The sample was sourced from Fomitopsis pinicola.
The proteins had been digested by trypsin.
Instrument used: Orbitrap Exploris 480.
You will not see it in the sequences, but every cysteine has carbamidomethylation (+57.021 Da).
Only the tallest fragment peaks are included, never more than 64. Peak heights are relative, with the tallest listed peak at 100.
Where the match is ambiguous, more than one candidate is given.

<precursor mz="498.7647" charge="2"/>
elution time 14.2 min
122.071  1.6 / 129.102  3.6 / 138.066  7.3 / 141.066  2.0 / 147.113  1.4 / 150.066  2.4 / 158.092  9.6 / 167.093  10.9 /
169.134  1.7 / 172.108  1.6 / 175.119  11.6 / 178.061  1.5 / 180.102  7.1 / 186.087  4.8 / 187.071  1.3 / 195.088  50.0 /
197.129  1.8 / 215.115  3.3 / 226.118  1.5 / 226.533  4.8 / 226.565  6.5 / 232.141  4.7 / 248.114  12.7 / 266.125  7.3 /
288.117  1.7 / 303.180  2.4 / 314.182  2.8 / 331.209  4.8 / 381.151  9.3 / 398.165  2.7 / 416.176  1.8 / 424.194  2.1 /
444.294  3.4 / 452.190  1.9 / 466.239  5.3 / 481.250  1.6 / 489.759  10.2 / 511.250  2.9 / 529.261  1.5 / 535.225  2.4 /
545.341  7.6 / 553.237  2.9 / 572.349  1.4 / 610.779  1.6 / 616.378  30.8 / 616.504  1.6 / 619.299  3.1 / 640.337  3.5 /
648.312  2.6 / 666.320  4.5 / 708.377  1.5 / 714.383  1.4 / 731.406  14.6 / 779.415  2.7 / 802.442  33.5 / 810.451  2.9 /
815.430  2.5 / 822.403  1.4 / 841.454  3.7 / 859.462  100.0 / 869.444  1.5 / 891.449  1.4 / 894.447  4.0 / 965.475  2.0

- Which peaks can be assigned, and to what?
  175.119 = y1, 232.141 = y2, 331.209 = y3, 444.294 = y4, 545.341 = y5, 616.378 = y6, 731.406 = y7, 802.442 = y8, 859.462 = y9, 195.088 = b2, 266.125 = b3, 381.151 = b4, 452.190 = b5, 553.237 = b6, 666.320 = b7, 158.092 = y1-NH3, 215.115 = y2-NH3, 314.182 = y3-NH3, 714.383 = y7-NH3, 841.454 = y9-H2O, 248.114 = b3-H2O, 535.225 = b6-H2O, 648.312 = b7-H2O, 167.093 = a2, 424.194 = a5, 489.759 = precursor-H2O^2, 187.071 = internal AD, 288.117 = internal DAT

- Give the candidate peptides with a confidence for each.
  HGADATIVGR
Confidence: 99%

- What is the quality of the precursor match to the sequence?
  The calculated m/z is 498.7647, so the error is 0.0 ppm.

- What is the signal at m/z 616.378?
  The peak at m/z 616.378 comes from y6, that is, the last 6 residues (ATIVGR), charge 1+.

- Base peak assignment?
  The signal at m/z 859.462 is annotated y9: the last 9 residues (GADATIVGR), charge 1+.